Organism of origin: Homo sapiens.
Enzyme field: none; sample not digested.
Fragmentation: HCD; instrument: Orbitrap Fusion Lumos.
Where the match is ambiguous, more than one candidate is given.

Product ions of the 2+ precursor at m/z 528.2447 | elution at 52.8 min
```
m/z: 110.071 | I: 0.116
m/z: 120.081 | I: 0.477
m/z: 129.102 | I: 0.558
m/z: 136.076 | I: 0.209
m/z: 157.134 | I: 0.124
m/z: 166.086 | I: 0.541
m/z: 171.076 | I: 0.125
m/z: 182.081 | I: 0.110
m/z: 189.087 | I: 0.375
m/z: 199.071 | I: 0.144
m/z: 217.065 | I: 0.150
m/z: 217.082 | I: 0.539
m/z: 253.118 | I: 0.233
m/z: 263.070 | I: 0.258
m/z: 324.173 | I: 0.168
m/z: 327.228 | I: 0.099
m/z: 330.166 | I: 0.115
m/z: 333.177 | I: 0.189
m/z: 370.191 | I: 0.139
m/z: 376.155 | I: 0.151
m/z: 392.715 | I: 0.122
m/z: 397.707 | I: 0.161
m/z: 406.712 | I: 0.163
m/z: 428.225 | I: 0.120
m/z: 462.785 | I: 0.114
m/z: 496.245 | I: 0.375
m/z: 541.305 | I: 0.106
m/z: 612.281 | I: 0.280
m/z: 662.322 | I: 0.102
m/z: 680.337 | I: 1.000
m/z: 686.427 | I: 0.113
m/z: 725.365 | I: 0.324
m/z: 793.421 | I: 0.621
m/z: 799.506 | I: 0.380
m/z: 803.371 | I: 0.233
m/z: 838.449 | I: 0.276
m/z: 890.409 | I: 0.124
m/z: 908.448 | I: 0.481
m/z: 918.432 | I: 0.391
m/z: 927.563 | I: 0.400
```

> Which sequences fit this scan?
M[Oxidation]DLGRVDSF, probability 99%

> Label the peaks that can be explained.
166.09 [y1] | 253.12 [y2] | 680.34 [y6] | 793.42 [y7] | 908.45 [y8] | 263.07 [b2] | 376.16 [b3] | 803.37 [b7] | 890.41 [b8] | 662.32 [y6-H2O] | 199.07 [b2-CH4SO] | 496.25 [parent-CH4SO 2+] | 428.23 [int GRVD] | 120.08 [imm F]
Probably co-isolated: SELLKNM[Oxidation]GF (2+), giving 217.08 [b2] | 330.17 [b3] | 612.28 [y5] | 725.37 [y6] | 838.45 [y7]